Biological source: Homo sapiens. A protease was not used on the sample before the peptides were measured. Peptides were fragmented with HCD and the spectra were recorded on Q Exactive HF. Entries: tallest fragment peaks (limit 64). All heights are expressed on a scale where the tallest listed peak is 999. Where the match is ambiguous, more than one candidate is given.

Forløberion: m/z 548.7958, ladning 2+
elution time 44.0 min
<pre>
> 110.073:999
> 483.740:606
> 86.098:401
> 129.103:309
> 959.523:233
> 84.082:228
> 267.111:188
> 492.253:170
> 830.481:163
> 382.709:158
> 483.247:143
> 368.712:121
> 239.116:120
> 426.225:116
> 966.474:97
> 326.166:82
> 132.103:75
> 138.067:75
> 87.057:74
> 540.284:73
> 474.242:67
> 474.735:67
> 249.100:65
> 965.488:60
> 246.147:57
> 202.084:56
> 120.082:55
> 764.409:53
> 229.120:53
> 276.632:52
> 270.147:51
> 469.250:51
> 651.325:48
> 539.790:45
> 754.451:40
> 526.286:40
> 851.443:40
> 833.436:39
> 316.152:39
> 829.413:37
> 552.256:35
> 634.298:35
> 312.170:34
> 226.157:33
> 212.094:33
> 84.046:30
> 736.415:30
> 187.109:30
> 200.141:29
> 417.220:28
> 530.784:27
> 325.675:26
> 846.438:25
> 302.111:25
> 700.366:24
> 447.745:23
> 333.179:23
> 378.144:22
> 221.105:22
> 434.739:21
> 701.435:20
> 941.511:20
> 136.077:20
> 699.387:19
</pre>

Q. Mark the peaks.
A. imm(E-H2O) 84.046, imm(L/I) 86.098, imm(N) 87.057, imm(H) 110.073, y1 132.103, int SN 202.084, y2-NH3 229.120, a2 239.116, y2 246.147, b2-H2O 249.100, b2 267.111, b4²⁺ 276.632, y3-NH3 316.152, b5²⁺ 326.166, y3 333.179, b3-H2O 378.144, b6²⁺ 382.709, b7-H2O²⁺ 417.220, b7²⁺ 426.225, b8-H2O²⁺ 474.242, b8-NH3²⁺ 474.735, b8²⁺ 483.247, precursor-H2O²⁺ 539.790, precursor-NH3²⁺ 540.284, b4 552.256, b5-NH3 634.298, b5 651.325, y6 701.435, a6 736.415, b6 764.409, y7 830.481, b7-H2O 833.436, b7 851.443, y8-H2O 941.511, y8 959.523, b8 965.488

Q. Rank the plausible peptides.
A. HEERVISNL
Confidence: very strong

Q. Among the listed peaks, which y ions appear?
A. y1, y2, y3, y6, y7 and y8.